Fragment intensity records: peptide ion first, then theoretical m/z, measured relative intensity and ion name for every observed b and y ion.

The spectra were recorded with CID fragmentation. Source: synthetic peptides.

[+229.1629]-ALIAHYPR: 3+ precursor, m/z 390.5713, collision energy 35
```
136.589=20 y2 2+
175.119=100 y1
272.172=380 y2
286.651=850 y4 2+
301.207=80 b1
322.169=230 y5 2+
368.239=610 b5 2+
378.711=20 y6 2+
414.291=340 b2
435.235=1000 y3
449.771=90 b6 2+
527.375=500 b3
572.294=380 y4
598.413=910 b4
643.331=130 y5
735.471=40 b5
```

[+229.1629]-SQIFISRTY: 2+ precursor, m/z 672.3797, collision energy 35
```
283.129=80 y2
317.202=120 b1
439.230=60 y3
445.261=250 b2
526.262=150 y4
531.319=1000 b7 2+
558.345=430 b3
581.843=590 b8 2+
639.346=180 y5
705.413=630 b4
786.414=430 y6
818.497=650 b5
899.499=230 y7
905.529=230 b6
1027.557=240 y8
```

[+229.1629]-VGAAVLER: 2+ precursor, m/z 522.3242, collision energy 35
```
175.119=460 y1
304.162=40 y2
329.239=300 b1
386.260=100 b2
417.246=50 y3
457.297=220 b3
516.314=30 y4
528.334=430 b4
587.351=110 y5
627.403=1000 b5
658.388=90 y6
715.410=880 y7
740.487=610 b6
869.529=880 b7
```

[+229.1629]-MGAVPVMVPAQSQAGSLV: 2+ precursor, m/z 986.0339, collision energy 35
```
361.211=20 b1
418.232=30 b2
489.269=90 b3
588.338=440 b4
661.352=20 y7
784.459=110 b6
789.410=10 y8
915.499=160 b7
957.500=670 y10
1014.568=1000 b8
1056.568=100 y11
1182.658=20 b10
1187.609=80 y12
1310.716=60 b11
1383.730=280 y14
1397.748=10 b12
1482.798=10 y15
1525.807=20 b13
1596.844=10 b14
```

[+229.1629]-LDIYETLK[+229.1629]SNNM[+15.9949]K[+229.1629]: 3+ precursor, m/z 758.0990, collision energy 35
```
343.254=143 b1
376.276=190 y1
458.281=857 b2
523.311=48 y2
571.365=159 b3
598.347=111 y6 2+
637.354=63 y3
654.889=95 y7 2+
705.413=270 y8 2+
717.934=571 b8 2+
734.429=127 b4
751.397=16 y4
761.450=79 b9 2+
769.934=79 y9 2+
818.472=317 b10 2+
838.429=175 y5
851.466=206 y10 2+
863.471=302 b5
875.493=1000 b11 2+
908.008=793 y11 2+
949.011=111 b12 2+
964.519=111 b6
965.521=317 y12 2+
1077.603=79 b7
1195.687=16 y6
```

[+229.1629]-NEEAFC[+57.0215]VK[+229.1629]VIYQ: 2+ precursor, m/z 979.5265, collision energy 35
```
344.213=30 b1
473.256=50 b2
489.813=10 y6 2+
569.828=20 y7 2+
602.298=110 b3
673.335=90 b4
718.884=540 b8 2+
743.402=20 y10 2+
768.418=720 b9 2+
807.924=10 y11 2+
820.404=110 b5
824.960=1000 b10 2+
879.550=80 y5
906.492=680 b11 2+
1079.503=50 b7
1138.649=40 y7
1285.718=50 y8
1356.755=50 y9
1436.761=20 b8
1485.797=40 y10
1535.829=10 b9
1614.840=30 y11
1648.913=10 b10
```

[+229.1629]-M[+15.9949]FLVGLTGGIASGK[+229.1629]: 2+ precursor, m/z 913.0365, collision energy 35
```
376.276=90 y1
377.206=100 b1
433.297=150 y2
460.274=110 y8 2+
520.329=240 y3
524.274=110 b2
545.327=50 y10 2+
591.366=370 y4
637.358=290 b3
704.450=80 y5
736.427=440 b4
761.472=170 y6
793.448=170 b5
818.493=520 y7
919.541=440 y8
1007.580=180 b7
1032.625=160 y9
1064.601=50 b8
1089.646=1000 y10
1121.623=50 b9
1188.715=460 y11
1234.707=140 b10
1301.799=150 y12
1305.744=100 b11
1392.776=50 b12
1448.867=180 y13
1449.797=120 b13
```

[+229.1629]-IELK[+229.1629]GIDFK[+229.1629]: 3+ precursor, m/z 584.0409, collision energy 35
```
343.254=80 b1
376.276=50 y1
472.297=340 b2
500.334=150 b5 2+
523.344=660 y2
556.876=170 b6 2+
585.381=10 b3
614.389=1000 b7 2+
638.371=150 y3
639.913=220 y7 2+
687.924=50 b8 2+
704.434=180 y8 2+
751.455=30 y4
808.477=100 y5
1227.771=20 b7
```

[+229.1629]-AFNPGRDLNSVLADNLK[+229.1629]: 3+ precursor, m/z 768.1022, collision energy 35
```
301.207=50 b1
359.718=10 y4 2+
376.276=240 y1
436.751=20 b6 2+
448.276=60 b2
451.779=10 y6 2+
489.360=110 y2
494.264=240 b7 2+
550.806=30 b8 2+
562.319=170 b3
603.403=630 y3
607.828=60 b9 2+
651.344=210 b10 2+
658.393=10 y10 2+
659.371=20 b4
700.878=260 b11 2+
715.906=30 y11 2+
716.393=70 b5
718.430=240 y4
757.420=210 b12 2+
789.467=250 y5
792.938=150 b13 2+
793.957=40 y12 2+
822.468=20 y13 2+
850.452=1000 b14 2+
870.994=190 y14 2+
872.494=50 b6
902.551=240 y6
907.473=230 b15 2+
928.015=80 y15 2+
964.015=190 b16 2+
987.521=30 b7
1001.619=210 y7
1088.651=40 y8
1100.605=10 b8
1202.694=20 y9
1214.648=20 b9
1301.680=10 b10
1315.778=60 y10
1400.748=30 b11
1430.805=10 y11
1513.832=10 b12
1584.870=10 b13
1699.896=10 b14
```

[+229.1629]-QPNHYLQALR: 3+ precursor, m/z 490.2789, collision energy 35
```
175.119=80 y1
288.203=30 y2
353.695=1000 b4 2+
358.229=70 b1
359.240=100 y3
382.227=40 y6 2+
435.227=670 b5 2+
450.756=170 y7 2+
455.282=20 b2
487.299=30 y4
555.798=70 b7 2+
556.304=100 y9 2+
569.324=320 b3
591.317=150 b8 2+
600.383=920 y5
647.859=110 b9 2+
706.383=190 b4
763.446=390 y6
900.505=20 y7
```

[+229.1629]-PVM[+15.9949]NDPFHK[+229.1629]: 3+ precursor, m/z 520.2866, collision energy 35
```
257.171=583 y2 2+
330.705=125 y3 2+
376.276=375 y1
379.232=1000 y4 2+
426.291=83 b2
493.766=42 y6 2+
513.335=250 y2
573.327=42 b3
592.292=83 b8 2+
616.818=42 y8 2+
660.403=83 y3
757.456=83 y4
802.397=625 b5
1046.518=83 b7
```

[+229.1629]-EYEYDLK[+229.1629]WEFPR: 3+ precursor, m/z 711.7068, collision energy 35
```
272.172=30 y2
359.213=40 b1
419.240=200 y3
522.276=30 b2
546.314=40 y6 2+
548.283=20 y4
602.856=1000 y7 2+
651.319=130 b3
660.369=20 y8 2+
700.379=140 b7 2+
734.362=40 y5
741.901=90 y9 2+
793.419=100 b8 2+
806.422=10 y10 2+
814.382=20 b4
857.940=730 b9 2+
887.954=120 y11 2+
929.409=540 b5
931.474=270 b10 2+
980.001=80 b11 2+
1042.493=10 b6
1204.704=10 y7
```